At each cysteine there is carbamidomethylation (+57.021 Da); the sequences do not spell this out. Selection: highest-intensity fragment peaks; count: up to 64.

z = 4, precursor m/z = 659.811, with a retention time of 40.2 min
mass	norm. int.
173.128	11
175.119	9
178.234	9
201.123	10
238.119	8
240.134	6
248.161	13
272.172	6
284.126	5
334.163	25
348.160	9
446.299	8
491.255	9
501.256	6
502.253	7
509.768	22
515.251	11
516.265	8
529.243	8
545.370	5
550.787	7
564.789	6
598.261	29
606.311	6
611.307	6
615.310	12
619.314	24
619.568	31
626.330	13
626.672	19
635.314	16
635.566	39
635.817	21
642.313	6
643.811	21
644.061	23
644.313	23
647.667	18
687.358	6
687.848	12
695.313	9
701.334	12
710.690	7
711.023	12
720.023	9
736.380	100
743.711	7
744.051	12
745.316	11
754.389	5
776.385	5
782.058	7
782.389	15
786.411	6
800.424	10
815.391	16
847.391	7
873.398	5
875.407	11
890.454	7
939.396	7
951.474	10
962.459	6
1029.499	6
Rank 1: REQDS[+79.9663]PPM[+15.9949]KPGALDAIREETGSR
Assignment confidence: 0.90
Mods: phosphorylation on S5 and oxidation on M8; Explained intensity: 48%; Backbone bonds with an ion: 8 of 22; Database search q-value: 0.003; From protein: Reticulon-1 (Rtn1, Q8K0T0); Residues whose order the peaks leave open: R1-D4, P7-M8, G11-D14, A15-S22
What each peak is: y14^2+ = 736.380, precursor-98^4+ M+1 = 635.566, b5-98 = 598.261, precursor-64^4+ M+2 = 644.313, precursor-64^4+ M+1 = 644.061, y9^2+ = 509.768, precursor-64^4+ = 643.811, precursor-98^4+ M+2 = 635.817, y18^3+ = 647.667, precursor-98^4+ = 635.314, y17^3+ = 615.310, y13^2+ = 687.848, y15^2+ = 800.424, b6-98^2+ = 348.160, y14^3+ = 491.255, b6-98 = 695.313, y1 = 175.119, b4 = 529.243, b8-98 = 939.396, y9-17^2+ = 501.256

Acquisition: Sample organism: Mus musculus. Sample conditions: strain: C57; material: sensorimotor cortex homogenate; treatment: monomeric alpha-synuclein (control); time: 3 months post-injection; extract: phosphopeptide enrichment (PolyMAC). enzyme=trypsin. Spectra were recorded on Orbitrap Fusion Lumos using HCD fragmentation.